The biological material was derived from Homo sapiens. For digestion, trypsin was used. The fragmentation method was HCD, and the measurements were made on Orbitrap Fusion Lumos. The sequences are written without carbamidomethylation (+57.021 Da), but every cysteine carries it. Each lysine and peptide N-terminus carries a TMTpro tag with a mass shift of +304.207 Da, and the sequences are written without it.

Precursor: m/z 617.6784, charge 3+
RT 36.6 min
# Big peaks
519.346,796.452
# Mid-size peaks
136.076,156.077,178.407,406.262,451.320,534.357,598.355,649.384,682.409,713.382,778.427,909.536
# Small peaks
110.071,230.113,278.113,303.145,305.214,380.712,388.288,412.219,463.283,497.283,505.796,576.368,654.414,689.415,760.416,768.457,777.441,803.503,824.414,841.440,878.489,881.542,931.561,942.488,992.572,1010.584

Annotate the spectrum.
136.076 immonium Y, 230.113 int. TQ, 278.113 int. YN, 305.214 whole tag, 406.262 b1, 412.219 y4-H2O++, 451.320 y1, 519.346 b2, 534.357 y2-CH4SO, 598.355 y2, 649.384 y3-CH4SO, 654.414 a3, 682.409 b3, 713.382 y3, 768.457 a4, 777.441 y4-CH4SO, 796.452 b4, 824.414 y4-NH3, 841.440 y4, 878.489 y5-CH4SO, 881.542 a5, 909.536 b5, 942.488 y5, 992.572 b6-H2O, 1010.584 b6

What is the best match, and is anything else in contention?
TLYNLTQDM(ox)K
Match probability: 0.99

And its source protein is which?
Glutathione S-transferase LANCL1 (LANCL1, O43813), residues 334 to 343.